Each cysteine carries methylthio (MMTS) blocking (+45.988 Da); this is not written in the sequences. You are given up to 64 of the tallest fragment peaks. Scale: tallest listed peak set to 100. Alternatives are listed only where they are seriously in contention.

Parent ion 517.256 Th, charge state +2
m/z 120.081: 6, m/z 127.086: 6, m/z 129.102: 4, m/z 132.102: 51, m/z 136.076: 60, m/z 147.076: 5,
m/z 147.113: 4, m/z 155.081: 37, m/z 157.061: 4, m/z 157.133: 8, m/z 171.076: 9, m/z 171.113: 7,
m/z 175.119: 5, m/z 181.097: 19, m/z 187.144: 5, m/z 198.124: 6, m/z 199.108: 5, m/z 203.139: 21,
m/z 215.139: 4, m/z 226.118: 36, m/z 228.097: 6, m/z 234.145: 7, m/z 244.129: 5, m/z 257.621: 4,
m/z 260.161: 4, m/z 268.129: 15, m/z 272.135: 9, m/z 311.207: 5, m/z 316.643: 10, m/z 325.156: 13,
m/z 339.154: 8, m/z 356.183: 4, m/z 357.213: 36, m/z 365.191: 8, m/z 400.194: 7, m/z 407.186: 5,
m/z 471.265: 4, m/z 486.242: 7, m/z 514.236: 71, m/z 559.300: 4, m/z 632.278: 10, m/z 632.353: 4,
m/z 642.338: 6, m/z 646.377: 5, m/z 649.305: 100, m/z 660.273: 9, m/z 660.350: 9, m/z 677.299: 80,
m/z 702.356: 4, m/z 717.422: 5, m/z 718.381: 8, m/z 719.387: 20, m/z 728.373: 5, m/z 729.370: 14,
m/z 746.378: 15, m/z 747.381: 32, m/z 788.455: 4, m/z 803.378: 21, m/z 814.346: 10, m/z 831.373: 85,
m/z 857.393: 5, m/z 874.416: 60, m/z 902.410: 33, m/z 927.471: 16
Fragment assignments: 127.086 internal PG-CO | 132.102 y1 | 136.076 imm(Y) | 155.081 internal PG | 203.139 y2 | 226.118 internal PGA | 257.621 b4^2 | 260.161 y3 | 272.135 b2 | 339.154 b5^2 | 357.213 y4 | 400.194 b3 | 407.186 b7-H2O^2 | 486.242 a4 | 514.236 b4 | 649.305 a5 | 660.273 b5-NH3 | 677.299 b5 | 803.378 a7 | 814.346 b7-NH3 | 831.373 b7 | 874.416 a8 | 902.410 b8
Top hit: RDQNYPGAI (prob. 99%)
Theoretical neutral mass: 1032.4989 Da; Intensity explained: 69%; Bond coverage: 7 of 8; Protein: Protease 1 (P15636); Species: Achromobacter lyticus; Order taken from the database: R1-D2

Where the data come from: Biological source: Marchantia polymorpha. Protease for the digest: trypsin. Instrument: Orbitrap Exploris 480; fragmentation: HCD.